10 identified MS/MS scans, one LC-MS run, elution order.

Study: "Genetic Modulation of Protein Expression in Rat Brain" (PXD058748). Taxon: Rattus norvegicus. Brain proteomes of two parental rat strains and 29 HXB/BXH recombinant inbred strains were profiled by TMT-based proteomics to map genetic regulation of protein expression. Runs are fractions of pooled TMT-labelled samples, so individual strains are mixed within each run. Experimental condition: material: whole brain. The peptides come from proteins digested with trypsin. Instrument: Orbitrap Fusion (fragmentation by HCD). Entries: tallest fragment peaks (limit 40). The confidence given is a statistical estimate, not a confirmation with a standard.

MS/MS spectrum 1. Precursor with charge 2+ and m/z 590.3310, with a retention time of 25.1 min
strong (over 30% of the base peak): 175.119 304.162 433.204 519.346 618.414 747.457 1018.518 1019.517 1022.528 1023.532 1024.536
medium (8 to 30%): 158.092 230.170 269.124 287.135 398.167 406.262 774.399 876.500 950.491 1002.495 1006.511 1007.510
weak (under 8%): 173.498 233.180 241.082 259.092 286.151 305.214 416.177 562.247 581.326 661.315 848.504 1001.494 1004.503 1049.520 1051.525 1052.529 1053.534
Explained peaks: 175.119 y1 +R | 304.162 y2 +E | 433.204 y3 +E | 562.247 y4 +E | 661.315 y5 +V | 774.399 y6 +L | 406.262 b1 +(tmtpro)-T | 519.346 b2 +L | 618.414 b3 +V | 747.457 b4 +E | 876.500 b5 +E | 158.092 y1-NH3 | 286.151 y2-H2O | 287.135 y2-NH3 | 416.177 y3-NH3 | 848.504 a5 | 581.326 precursor-H2O++ | 241.082 internal EE-H2O | 259.092 internal EE | 305.214 tag ion
Potential peptides:
1. (tmtpro)-TLVEEER, 0.99
Chemical formula: C44[13C]7H87N11[15N]2O18
Backbone bonds with an ion: 6 of 6
Organism: Rattus norvegicus

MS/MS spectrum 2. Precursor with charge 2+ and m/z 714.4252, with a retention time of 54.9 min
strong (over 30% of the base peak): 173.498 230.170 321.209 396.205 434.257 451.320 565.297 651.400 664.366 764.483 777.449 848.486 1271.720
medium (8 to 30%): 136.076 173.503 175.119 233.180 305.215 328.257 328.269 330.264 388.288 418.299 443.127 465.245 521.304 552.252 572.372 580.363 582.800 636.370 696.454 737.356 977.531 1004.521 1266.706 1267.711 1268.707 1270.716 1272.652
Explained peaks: 451.320 y1 +K(tmtpro) | 580.363 y2 +E | 651.400 y3 +A | 764.483 y4 +L | 434.257 b1 +(tmtpro)-E | 565.297 b2 +M | 664.366 b3 +V | 777.449 b4 +L | 848.486 b5 +A | 977.531 b6 +E | 636.370 a3 | 305.215 tag ion
Potential peptides:
1. (tmtpro)-EMVLAEK(tmtpro), 0.99
Chemical formula: C51[13C]14H112N10[15N]4O18S
Backbone bonds with an ion: 6 of 6

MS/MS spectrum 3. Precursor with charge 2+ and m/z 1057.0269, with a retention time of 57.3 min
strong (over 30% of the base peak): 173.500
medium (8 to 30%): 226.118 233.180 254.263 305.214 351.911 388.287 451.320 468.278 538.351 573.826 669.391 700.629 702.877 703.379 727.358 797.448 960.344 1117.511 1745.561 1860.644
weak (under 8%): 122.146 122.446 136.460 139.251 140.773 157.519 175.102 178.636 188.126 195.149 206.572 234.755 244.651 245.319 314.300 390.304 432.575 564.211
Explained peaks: 451.320 y1 +K(tmtpro) | 538.351 y2 +S | 669.391 y3 +M | 797.448 y5 +GA | 468.278 b1 +(tmtpro)-Y | 727.358 b4 +SGD | 1117.511 b8 | 305.214 tag ion
Potential peptides:
1. (tmtpro)-YSGDFGADAQGAMSK(tmtpro), 0.99
Chemical formula: C79[13C]14H143N19[15N]4O30S
Backbone bonds with an ion: 7 of 14
Organism: Rattus norvegicus

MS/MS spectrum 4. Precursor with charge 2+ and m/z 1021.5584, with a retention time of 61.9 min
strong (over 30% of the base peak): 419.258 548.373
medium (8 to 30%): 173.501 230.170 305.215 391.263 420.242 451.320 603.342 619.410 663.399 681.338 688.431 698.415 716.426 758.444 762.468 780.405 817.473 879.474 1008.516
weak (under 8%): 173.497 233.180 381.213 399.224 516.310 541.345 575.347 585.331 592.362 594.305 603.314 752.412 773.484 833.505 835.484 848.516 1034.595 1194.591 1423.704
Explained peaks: 451.320 y1 +K(tmtpro) | 548.373 y2 +P | 619.410 y3 +A | 848.516 y5 +TQ | 1034.595 y6 +W | 420.242 b1 +(tmtpro)-D | 594.305 b3 +SS | 681.338 b4 +S | 780.405 b5 +V | 879.474 b6 +V | 1008.516 b7 +E | 1194.591 b8 +W | 1423.704 b10 +TQ | 752.412 a5 | 305.215 tag ion
Potential peptides:
1. (tmtpro)-DSSSVVEWTQAPK(tmtpro), 0.99
Chemical formula: C78[13C]14H146N18[15N]4O29
Backbone bonds with an ion: 10 of 12
Organism: Rattus norvegicus

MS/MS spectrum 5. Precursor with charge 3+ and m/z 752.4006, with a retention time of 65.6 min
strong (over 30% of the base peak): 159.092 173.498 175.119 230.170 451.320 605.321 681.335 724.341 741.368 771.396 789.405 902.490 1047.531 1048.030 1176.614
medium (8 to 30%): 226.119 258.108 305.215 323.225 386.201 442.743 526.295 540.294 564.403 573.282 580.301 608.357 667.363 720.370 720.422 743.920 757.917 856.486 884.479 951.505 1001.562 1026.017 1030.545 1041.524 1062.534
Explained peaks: 175.119 y1 +R | 741.368 y6 | 951.505 y8 +PL | 608.357 b3 +(tmtpro)-TTT | 540.294 b6++ +WER | 757.917 b10++ | 724.341 y6-NH3 | 573.282 internal TWER | 159.092 immonium W | 305.215 tag ion
Potential peptides:
1. (tmtpro)-TTTWERPQPLPPGWER, 0.90
Chemical formula: C97[13C]7H156N26[15N]2O28
Backbone bonds with an ion: 5 of 15

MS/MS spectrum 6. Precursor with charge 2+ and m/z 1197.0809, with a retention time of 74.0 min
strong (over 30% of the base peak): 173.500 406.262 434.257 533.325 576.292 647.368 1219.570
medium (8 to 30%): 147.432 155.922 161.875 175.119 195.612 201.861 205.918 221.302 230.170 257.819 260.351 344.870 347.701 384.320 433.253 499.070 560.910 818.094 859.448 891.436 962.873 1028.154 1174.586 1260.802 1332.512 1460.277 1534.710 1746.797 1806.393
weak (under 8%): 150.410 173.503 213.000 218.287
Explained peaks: 175.119 y1 +R | 576.292 y4 +C(cam)LQ | 891.436 y7 +LSD | 1219.570 y10 +AQE | 1534.710 y13 +LSD | 1746.797 y15 +PD | 434.257 b1 +(tmtpro)-E | 533.325 b2 +V | 647.368 b3 +N | 859.448 b5 +PD | 1174.586 b8 +LSD | 406.262 a1
Potential peptides:
1. (tmtpro)-EVNPDLSDAQELSDC(cam)LQR, 0.90
Chemical formula: C92[13C]7H162N26[15N]2O38S
Backbone bonds with an ion: 8 of 17
Organism: Rattus norvegicus

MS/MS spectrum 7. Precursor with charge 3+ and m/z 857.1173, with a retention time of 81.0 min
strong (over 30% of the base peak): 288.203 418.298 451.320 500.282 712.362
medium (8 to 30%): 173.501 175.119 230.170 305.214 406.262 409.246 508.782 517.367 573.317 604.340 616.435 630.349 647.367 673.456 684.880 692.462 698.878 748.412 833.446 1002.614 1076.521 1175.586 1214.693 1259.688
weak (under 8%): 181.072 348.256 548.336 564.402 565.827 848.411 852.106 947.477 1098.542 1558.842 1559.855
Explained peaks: 451.320 y1 +K(tmtpro) | 564.402 y2 +I | 406.262 b1 +(tmtpro)-T | 647.367 b4 +PGS | 833.446 b5 +W | 305.214 tag ion
Potential peptides:
1. (tmtpro)-TPGSWLQAEAAGQSSDDIK(tmtpro), 0.90
Chemical formula: C99[13C]14H179N25[15N]4O38
Backbone bonds with an ion: 5 of 18
Organism: Rattus norvegicus

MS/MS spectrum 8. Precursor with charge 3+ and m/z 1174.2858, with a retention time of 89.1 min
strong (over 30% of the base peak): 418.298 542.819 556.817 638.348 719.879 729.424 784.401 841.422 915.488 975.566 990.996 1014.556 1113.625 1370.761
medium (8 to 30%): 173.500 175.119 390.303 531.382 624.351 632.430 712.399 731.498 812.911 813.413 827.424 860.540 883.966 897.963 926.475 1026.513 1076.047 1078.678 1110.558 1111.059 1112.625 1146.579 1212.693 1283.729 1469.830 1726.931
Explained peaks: 175.119 y1 +R | 729.424 y7 | 915.488 y9 +GE | 1014.556 y10 +V | 1113.625 y11 +V | 1212.693 y12 +V | 1283.729 y13 +A | 1370.761 y14 +S | 1469.830 y15 +V | 1726.931 y18 +GEA | 418.298 b1 +(tmtpro)-I | 531.382 b2 +L | 632.430 b3 +T | 731.498 b4 +V | 860.540 b5 +E | 975.566 b6 +D | 1112.625 b7 +H | 556.817 b7++ | 638.348 b8++ +Y | 719.879 b9++ +Y | 784.401 b10++ +E | 812.911 b11++ +G | 841.422 b12++ +G | 897.963 b13++ +I | 926.475 b14++ +G | 990.996 b15++ +E | 1026.513 b16++ +A | 1076.047 b17++ +V | 712.399 y7-NH3 | 1110.558 b18-H2O++ | 390.303 a1 | 813.413 b11++ 13C | 1111.059 b18-H2O++ 13C
Potential peptides:
1. (tmtpro)-ILTVEDHYYEGGIGEAVSAVVVGEPGVTVTR, 0.99
Chemical formula: C151[13C]7H251N37[15N]2O51
Backbone bonds with an ion: 24 of 30
Organism: Rattus norvegicus

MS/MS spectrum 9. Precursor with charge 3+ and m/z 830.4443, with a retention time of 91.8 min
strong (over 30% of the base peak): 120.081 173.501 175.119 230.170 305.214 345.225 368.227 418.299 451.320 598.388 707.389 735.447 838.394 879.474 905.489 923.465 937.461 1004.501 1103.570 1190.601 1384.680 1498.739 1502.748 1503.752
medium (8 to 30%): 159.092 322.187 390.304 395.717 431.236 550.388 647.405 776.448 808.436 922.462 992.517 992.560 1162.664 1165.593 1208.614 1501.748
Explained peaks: 175.119 y1 +R | 345.225 y3 +GL | 1004.501 y9 | 1103.570 y10 +V | 1190.601 y11 +S | 1384.680 y13 +GH | 418.299 b1 +(tmtpro)-L | 707.389 b4 +SSD | 808.436 b5 +T | 879.474 b6 +A | 992.560 b7 +L | 1162.664 b9 +LG | 390.304 a1 | 305.214 tag ion
Potential peptides:
1. (tmtpro)-LSSDTALLGHSVTENLSDGLR, 0.99
Chemical formula: C99[13C]7H178N28[15N]2O38
Backbone bonds with an ion: 12 of 20
Probable second peptide in the scan: (tmtpro)-LTQEESFSVWDEHFK(tmtpro) [z=3] - 451.320 y1 | 598.388 y2 | 647.405 b3 | 735.447 y3 | 776.448 b4 | 905.489 b5 | 992.517 b6 | 1165.593 y6

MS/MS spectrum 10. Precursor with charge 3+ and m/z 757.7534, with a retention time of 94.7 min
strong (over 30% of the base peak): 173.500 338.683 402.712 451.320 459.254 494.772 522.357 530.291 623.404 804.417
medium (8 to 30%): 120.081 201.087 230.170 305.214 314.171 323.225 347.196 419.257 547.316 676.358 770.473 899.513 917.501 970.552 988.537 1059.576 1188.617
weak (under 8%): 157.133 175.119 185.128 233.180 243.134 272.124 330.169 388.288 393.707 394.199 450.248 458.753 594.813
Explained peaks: 451.320 y1 +K(tmtpro) | 522.357 y2 +A | 623.404 y3 +T | 770.473 y4 +F | 899.513 y5 +E | 970.552 y6 +A | 419.257 b1 +(tmtpro)-N | 547.316 b2 +Q | 676.358 b3 +E | 804.417 b4 +Q | 917.501 b5 +L | 988.537 b6 +A | 1059.576 b7 +A | 1188.617 b8 +E | 530.291 b2-NH3 | 157.133 internal LA-CO | 185.128 internal LA | 201.087 internal AE | 243.134 internal EL | 272.124 internal AAE | 314.171 internal AEL | 120.081 immonium F | 305.214 tag ion
Potential peptides:
1. (tmtpro)-NQEQLAAELAEFTAK(tmtpro), 0.99
Chemical formula: C88[13C]14H165N21[15N]4O32
Backbone bonds with an ion: 14 of 14
Organism: Rattus norvegicus